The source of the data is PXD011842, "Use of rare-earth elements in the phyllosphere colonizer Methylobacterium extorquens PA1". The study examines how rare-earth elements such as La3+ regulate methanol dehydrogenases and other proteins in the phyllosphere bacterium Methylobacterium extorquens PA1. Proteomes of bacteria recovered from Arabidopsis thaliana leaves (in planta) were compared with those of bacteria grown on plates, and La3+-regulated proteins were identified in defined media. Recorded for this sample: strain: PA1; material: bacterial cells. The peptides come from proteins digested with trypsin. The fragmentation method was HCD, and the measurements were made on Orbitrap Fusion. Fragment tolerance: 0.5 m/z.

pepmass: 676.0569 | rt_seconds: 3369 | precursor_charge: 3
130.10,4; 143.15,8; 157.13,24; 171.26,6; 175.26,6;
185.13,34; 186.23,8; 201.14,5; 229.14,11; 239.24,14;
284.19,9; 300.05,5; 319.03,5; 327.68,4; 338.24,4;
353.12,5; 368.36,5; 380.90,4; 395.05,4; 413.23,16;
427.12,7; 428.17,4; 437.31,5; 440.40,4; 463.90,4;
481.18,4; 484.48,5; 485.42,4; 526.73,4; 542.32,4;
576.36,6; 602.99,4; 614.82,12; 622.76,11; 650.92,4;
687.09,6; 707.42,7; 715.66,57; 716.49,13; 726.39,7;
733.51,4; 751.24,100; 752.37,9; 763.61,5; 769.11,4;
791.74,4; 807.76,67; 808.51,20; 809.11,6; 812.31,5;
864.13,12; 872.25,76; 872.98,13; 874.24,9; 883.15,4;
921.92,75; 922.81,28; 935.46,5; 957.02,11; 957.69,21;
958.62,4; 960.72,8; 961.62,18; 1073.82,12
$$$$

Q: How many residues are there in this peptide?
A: The peptide is 19 residues long.

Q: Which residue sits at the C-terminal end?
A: Arginine, R.

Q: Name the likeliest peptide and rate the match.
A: IAVELAGEGLISKEEAIKR (confident)

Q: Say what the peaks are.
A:
175.26,y1
437.31,y7^2
960.72,y8
1073.82,y9
622.76,y11^2
687.09,y12^2
715.66,y13^2
751.24,y14^2
807.76,y15^2
872.25,y16^2
921.92,y17^2
614.82,y17^3
957.02,y18^2
185.13,b2
284.19,b3
413.23,b4
157.13,a2 or y1-H2O

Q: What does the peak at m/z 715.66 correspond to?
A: Identity of m/z 715.66: y13^2 - the last 13 residues (GEGLISKEEAIKR), charge 2+.

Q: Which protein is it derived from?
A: Pyruvate, phosphate dikinase (ppdK, A0A1P8QT29), residues 364 to 382; it is shared, with other genes numbering 1.

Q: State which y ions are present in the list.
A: y1, y7, y8, y9, y11, y12, y13, y14, y15, y16, y17 and y18.

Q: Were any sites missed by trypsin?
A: The peptide has 2, after K13 and K18.